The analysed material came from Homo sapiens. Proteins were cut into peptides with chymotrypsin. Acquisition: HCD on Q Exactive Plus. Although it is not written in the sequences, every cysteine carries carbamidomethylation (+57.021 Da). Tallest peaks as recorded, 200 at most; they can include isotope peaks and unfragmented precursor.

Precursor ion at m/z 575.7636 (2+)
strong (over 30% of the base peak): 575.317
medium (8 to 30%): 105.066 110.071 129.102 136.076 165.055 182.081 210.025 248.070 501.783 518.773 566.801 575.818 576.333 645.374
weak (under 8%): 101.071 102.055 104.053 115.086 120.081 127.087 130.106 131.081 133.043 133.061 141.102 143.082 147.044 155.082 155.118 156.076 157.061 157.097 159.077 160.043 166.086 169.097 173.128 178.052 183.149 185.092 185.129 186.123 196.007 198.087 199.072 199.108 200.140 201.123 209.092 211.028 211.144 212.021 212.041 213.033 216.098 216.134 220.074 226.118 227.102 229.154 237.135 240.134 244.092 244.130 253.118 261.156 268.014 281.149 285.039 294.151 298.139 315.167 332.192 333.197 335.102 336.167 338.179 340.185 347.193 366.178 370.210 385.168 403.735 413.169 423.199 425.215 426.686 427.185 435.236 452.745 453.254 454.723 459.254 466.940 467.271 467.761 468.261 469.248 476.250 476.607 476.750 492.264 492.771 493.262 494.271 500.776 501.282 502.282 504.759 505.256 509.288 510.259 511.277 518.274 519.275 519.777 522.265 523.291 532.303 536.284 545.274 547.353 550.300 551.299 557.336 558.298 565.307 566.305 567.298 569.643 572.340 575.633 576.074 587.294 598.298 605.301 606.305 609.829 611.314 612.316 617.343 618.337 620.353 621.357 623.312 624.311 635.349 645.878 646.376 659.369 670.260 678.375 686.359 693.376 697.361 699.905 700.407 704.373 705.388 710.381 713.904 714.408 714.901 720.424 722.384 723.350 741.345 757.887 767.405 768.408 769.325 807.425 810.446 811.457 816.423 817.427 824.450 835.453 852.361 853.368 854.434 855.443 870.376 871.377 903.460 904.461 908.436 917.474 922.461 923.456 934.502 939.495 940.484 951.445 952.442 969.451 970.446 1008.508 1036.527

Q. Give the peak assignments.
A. 182.08 is y1 | 281.15 is y2 | 816.42 is y7 | 903.46 is y8 | 248.07 is b2 | 335.10 is b3 | 670.26 is b6 | 769.33 is b7 | 385.17 is b7 2+ | 870.38 is b8 | 969.45 is b9 | 852.36 is b8-H2O | 426.69 is b8-H2O 2+ | 220.07 is a2 | 336.17 is int(PTH) | 338.18 is int(THV) | 423.20 is int(SPTH) | 435.24 is int(PTHV) | 536.28 is int(PTHVT) | 635.35 is int(PTHVTV) | 110.07 is imm H | 133.04 is imm C(cam) | 136.08 is imm Y | 427.19 is b8-H2O 2+ M+1 | 817.43 is y7 M+1 | 853.37 is b8-H2O M+1 | 871.38 is b8 M+1 | 904.46 is y8 M+1

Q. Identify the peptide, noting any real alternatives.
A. SCSPTHVTVY
Posterior probability: 99%

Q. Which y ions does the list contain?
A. y1, y2, y7 and y8.

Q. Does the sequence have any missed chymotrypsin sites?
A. The peptide contains none.

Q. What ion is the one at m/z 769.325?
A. m/z: 769.325 | Ion: b7 | Description: the first 7 residues (SCSPTHV), charge 1+